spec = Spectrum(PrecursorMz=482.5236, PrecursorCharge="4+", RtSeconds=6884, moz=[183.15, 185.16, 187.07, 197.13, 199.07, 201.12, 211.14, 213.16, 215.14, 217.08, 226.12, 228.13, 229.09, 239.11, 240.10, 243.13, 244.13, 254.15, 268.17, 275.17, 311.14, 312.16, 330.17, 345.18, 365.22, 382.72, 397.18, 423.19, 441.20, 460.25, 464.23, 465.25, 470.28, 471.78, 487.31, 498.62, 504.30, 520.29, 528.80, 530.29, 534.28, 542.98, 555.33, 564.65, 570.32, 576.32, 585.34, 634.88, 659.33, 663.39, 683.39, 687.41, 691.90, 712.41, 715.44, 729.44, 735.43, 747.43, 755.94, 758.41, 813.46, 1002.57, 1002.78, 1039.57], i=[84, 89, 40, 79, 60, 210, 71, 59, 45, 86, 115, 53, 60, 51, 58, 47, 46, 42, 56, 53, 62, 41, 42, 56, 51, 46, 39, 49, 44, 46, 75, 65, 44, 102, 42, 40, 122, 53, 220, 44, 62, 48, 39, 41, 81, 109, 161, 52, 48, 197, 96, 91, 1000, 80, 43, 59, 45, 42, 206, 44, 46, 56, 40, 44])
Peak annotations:
* 487.31 = y4
* 729.44 = y6
* 365.22 = y6²⁺
* 471.78 = y8²⁺
* 528.80 = y9²⁺
* 585.34 = y10²⁺
* 634.88 = y11²⁺
* 663.39 = y12²⁺
* 691.90 = y13²⁺
* 755.94 = y14²⁺
* 504.30 = y14³⁺
* 813.46 = y15²⁺
* 576.32 = y16³⁺
* 201.12 = b2
* 659.33 = b7
* 330.17 = b7²⁺
* 758.41 = b8
* 470.28 = y4-NH3
* 712.41 = y6-NH3
* 1039.57 = y9-NH3
* 520.29 = y9-NH3²⁺
* 683.39 = y13-NH3²⁺
* 747.43 = y14-NH3²⁺
* 185.16 = internal VI-CO
* 199.07 = internal TD-H2O
* 213.16 = internal VI
* 215.14 = internal LE-CO
* 217.08 = internal TD
* 228.13 = internal IN
* 229.09 = internal NN
* 243.13 = internal LE
* 244.13 = internal DK
* 345.18 = internal TDK
Sequence: TVTDKGGVINNVLEVGRR
Reliability: 0.99
PTMs: none; Formula: C81H143N27O27; Monoisotopic mass: 1926.0647 Da; Precursor error: +0.3 ppm; Bonds covered: 11 of 17; Taxon: Chlorobaculum tepidum; Observed mass: 1926.065 Da; Order taken from the database: T1-V2, N11-V12, L13-E14, V15-R18

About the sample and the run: The sample analysed here came from Chlorobaculum tepidum TLS. Sample conditions: material: whole cell lysate; time: 40 hours post incubation. Protease for the digest: trypsin. Note that fragmentation was by HCD.